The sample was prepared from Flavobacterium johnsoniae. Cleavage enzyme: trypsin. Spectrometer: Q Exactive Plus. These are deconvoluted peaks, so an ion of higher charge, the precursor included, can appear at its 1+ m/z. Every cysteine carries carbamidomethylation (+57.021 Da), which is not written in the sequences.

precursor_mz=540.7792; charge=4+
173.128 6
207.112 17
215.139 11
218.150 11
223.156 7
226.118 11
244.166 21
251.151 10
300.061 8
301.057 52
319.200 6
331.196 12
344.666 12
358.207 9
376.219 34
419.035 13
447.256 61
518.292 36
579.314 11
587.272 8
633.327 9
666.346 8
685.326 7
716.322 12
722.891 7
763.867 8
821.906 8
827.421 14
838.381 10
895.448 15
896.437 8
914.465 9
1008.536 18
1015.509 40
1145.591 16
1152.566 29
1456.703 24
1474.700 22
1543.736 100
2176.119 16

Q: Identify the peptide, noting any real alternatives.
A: AGEKNSEVSLHIYDVAAGTAK 99%

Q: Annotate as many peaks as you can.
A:
218.150,y2
319.200,y3
376.219,y4
447.256,y5
518.292,y6
895.448,y9
1008.536,y10
1145.591,y11
722.891,y14++
587.272,b6
716.322,b7
1015.509,b10
1152.566,b11
633.327,b12++
1543.736,b14
821.906,b15++
358.207,y4-H2O
763.867,b14-NH3++
223.156,int. LH-CO
251.151,int. LH

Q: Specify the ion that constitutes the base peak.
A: Ion: b14. m/z: 1543.736. Corresponds to the first 14 residues (AGEKNSEVSLHIYD), charge 1+.

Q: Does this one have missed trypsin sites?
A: missed=1; after K4.